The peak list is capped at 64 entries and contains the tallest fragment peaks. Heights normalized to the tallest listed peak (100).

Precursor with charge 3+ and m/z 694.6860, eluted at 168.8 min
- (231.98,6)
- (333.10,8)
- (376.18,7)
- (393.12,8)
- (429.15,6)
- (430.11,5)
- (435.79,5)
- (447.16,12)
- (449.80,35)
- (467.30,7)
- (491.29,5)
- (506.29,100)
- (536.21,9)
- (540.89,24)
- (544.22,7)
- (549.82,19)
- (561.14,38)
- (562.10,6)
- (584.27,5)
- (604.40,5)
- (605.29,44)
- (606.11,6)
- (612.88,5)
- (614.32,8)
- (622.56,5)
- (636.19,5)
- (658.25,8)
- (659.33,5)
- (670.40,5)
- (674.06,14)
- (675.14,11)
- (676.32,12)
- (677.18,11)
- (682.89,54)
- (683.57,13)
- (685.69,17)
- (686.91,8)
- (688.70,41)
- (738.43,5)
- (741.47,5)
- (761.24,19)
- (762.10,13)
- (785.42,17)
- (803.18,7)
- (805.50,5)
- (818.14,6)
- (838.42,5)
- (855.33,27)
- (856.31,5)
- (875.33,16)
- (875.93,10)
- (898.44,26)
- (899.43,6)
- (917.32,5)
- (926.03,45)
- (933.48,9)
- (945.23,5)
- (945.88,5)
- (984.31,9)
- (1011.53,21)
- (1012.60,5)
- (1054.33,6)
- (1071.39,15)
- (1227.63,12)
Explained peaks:
ion	m/z
y2	231.98
y3	333.10
y4	447.16
y5	561.14
y7	855.33
y8	984.31
y9	1071.39
y9(2+)	536.21
b4	670.40
b5	785.42
b5(2+)	393.12
b6	898.44
b6(2+)	449.80
b7	1011.53
b7(2+)	506.29
b8(2+)	549.82
b9	1227.63
b9(2+)	614.32
b11(2+)	761.24
b13(2+)	875.33
b14(2+)	926.03
y5-NH3	544.22
y9-NH3	1054.33
b8-H2O(2+)	540.89
b9-H2O(2+)	605.29
precursor-H2O(3+)	688.70
y5 isotope	562.10
y7 isotope	856.31
b6 isotope	899.43
b7 isotope	1012.60
Potential peptides: {"(+229.16)-QALQDLLSEYMNNTGR": 0.99}
Formula: C85[13C]4H145N24[15N]O30S | Calculated monoisotopic mass: 2081.0414 Da | Mass error: -2.5 ppm | Share of listed intensity explained: 67% | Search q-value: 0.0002 | From protein: Catenin alpha-2 (CTNNA2, P26232) | Residues: 340-355 | Stretches of unproven order: Q1-Q4, Y10-M11, G15-R16

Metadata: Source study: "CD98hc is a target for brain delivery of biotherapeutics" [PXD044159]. Sample from Homo sapiens. Protein cleavage by trypsin. Spectra from Orbitrap Fusion, fragmentation method CID. Fragments were measured at unit resolution, so match them within 0.5 m/z.